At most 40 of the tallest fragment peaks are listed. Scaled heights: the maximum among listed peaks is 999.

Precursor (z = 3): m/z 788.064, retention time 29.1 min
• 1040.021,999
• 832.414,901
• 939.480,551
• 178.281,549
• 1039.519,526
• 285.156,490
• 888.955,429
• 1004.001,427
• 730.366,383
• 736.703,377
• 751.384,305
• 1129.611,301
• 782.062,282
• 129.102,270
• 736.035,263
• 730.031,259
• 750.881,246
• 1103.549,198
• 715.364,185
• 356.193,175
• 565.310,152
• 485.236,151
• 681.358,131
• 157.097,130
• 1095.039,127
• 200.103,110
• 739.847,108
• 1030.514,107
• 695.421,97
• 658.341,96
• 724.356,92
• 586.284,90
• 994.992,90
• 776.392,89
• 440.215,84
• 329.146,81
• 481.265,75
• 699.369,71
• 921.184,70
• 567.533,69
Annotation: y(6) (695.421); y(8)^2 +HE (481.265); y(10) +PA (1129.611); y(10)^2 (565.310); y(12)^2 +GE (658.341); y(13)^2 +N (715.364); y(14)^2 +A (750.881); y(15)^2 +Y (832.414); y(16)^2 +I (888.955); y(17)^2 +T (939.480); y(18)^2 +E (1004.001); y(19)^2 +A (1039.519); y(20)^2 +Q (1103.549); y(20)^3 (736.035); b(2) +GV (157.097); b(3) +Q (285.156); b(4) +A (356.193); b(5) +E (485.236); b(6) +T (586.284); b(7) +I (699.369); y(18)-H2O^2 (994.992); y(19)-H2O^2 (1030.514); y(20)-NH3^2 (1095.039); b(7)-H2O (681.358); a(2) (129.102); precursor-H2O^3 (782.062); internal QA (200.103); internal QAE (329.146); y(14)^2 iso1 (751.384); y(19)^2 iso1 (1040.021)
Candidates, best first:
1. GVQAETIYANGEPAHEILNHAK, 99%
Chemical formula: C103H160N30O34 | Bond coverage: 12 of 21 | Protein match: Universal stress protein YxiE (yxiE, P42297) | Organism: Bacillus subtilis | Observed mass: 2361.170 Da | Stretches of unproven order: G1-V2, G11-E12, P13-A14, H15-E16, I17-K22

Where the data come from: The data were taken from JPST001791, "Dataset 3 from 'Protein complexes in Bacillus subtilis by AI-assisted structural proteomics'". Sample: Bacillus subtilis subsp. subtilis str. 168. Experimental condition: strain: 168; material: cells, soluble proteome; treatment: in-cell crosslinking with DSSO; extract: crosslinked peptides enriched by cation exchange and size exclusion chromatography. Enzyme: trypsin. The mass spectrometer was Orbitrap Fusion Lumos.